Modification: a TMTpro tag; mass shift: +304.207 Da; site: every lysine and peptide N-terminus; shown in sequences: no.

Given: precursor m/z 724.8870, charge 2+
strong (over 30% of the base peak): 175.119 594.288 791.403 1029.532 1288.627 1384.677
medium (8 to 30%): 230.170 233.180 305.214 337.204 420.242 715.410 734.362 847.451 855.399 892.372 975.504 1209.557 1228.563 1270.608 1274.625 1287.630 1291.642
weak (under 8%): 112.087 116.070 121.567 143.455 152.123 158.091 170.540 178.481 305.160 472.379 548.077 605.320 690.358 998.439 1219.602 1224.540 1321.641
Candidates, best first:
* DGQELQIADR | firm, 99%
PTMs: only the fixed ones
Chemical formula: C54[13C]7H102N16[15N]2O22
Bonds covered: 6 of 9
Source protein: Titin (Ttn, A2ASS6)
Residues: 3099-3108
Stretches of unproven order: G2-Q3, I7-D9
Marked peaks:
* 175.119 = y1
* 715.410 = y6
* 1029.532 = y9
* 420.242 = b1
* 605.320 = b3
* 734.362 = b4
* 847.451 = b5
* 975.504 = b6
* 158.091 = y1-NH3
* 112.087 = immonium R-NH3
* 305.214 = tag ion

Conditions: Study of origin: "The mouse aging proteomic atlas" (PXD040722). The sample derives from Mus musculus. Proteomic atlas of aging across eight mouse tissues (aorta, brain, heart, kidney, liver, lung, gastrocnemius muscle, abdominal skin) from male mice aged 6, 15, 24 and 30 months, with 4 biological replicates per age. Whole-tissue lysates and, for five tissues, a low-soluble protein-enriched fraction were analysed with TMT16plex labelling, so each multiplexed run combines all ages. The sample: strain: C57BL/6J; genotype: wild type; mixed in run: ages 6, 15, 24 and 30 months. Enzyme: trypsin. Instrument of acquisition: Orbitrap Fusion Lumos.